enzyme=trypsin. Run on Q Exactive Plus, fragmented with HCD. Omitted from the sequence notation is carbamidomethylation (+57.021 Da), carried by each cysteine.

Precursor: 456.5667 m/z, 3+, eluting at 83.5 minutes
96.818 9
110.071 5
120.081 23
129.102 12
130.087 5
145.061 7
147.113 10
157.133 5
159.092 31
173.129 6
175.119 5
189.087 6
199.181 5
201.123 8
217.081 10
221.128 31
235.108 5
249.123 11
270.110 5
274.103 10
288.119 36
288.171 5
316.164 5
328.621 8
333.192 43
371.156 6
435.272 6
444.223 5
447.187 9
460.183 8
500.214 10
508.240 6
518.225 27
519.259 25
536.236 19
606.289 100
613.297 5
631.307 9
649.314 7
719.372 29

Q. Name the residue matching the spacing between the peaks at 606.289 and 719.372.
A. gap=113.083; residue=leucine or isoleucine (L/I); residue mass=113.084

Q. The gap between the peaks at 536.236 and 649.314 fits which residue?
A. The interval measures 113.078 and matches leucine or isoleucine (L/I), residue mass 113.084.

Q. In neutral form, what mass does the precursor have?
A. Neutral mass = 3 × (m/z − 1.00728) = 1366.678 Da.

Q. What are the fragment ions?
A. 120.081 imm F; 129.102 y1-H2O; 130.087 y1-NH3; 145.061 SG internal; 147.113 y1; 159.092 imm W; 173.129 IS-CO internal; 189.087 SE-CO internal; 201.123 IS internal; 217.081 SE internal; 221.128 a2; 235.108 FS internal; 249.123 b2; 270.110 SEA-H2O internal; 274.103 SGE internal; 288.119 SEA internal; 316.164 y2-NH3; 333.192 y2; 444.223 y3-H2O; 447.187 b4-H2O; 460.183 SGEW internal; 508.240 a5; 518.225 b5-H2O; 519.259 y4; 536.236 b5; 606.289 y5; 631.307 b6-H2O; 649.314 b6; 719.372 y6

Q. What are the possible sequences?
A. TFSEAIISGEWK [almost certain]